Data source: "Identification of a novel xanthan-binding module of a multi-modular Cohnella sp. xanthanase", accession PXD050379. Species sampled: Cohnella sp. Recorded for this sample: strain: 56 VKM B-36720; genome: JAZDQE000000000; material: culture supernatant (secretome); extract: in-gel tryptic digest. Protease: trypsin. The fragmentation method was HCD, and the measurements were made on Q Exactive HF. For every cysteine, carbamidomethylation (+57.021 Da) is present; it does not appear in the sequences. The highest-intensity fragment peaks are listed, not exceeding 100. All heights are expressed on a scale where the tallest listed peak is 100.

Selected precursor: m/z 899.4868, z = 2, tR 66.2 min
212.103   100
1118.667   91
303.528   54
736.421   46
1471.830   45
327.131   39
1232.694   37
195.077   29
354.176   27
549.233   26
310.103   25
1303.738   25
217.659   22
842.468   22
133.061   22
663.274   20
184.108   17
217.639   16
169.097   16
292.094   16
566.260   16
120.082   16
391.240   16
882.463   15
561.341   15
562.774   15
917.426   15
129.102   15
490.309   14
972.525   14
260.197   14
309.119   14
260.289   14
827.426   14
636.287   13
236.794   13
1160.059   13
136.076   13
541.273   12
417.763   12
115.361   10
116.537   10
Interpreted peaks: y2 +LK 260.197; y3 +M 391.240; y4 +V 490.309; y5 +A 561.341; y10 1118.667; y11 +N 1232.694; y12 +A 1303.738; y14 +PA 1471.830; y14^2+ 736.421; y16^2+ +PD 842.468; b2 +NP 212.103; b3 +D 327.131; b6 +PAA 566.260; y1-18 129.102; b2-17 195.077; b3-18 309.119; b3-17 310.103; b6-17 549.233; b7-17 663.274; a2 184.108; internal PA 169.097; internal PAAN 354.176; imm. Y 136.076
Top hit: NPDPAANPYLALAVMLK
Assignment confidence: confident, 99%
PTMs: none
Monoisotopic mass: 1796.9495 Da
Precursor error: +5.3 ppm
Protein: Glutamine synthetase (glnA, A0ABT6TFL8)
Residues: 334-350
Order not shown by the fragments: P4-A5, P8-L12, L16-K17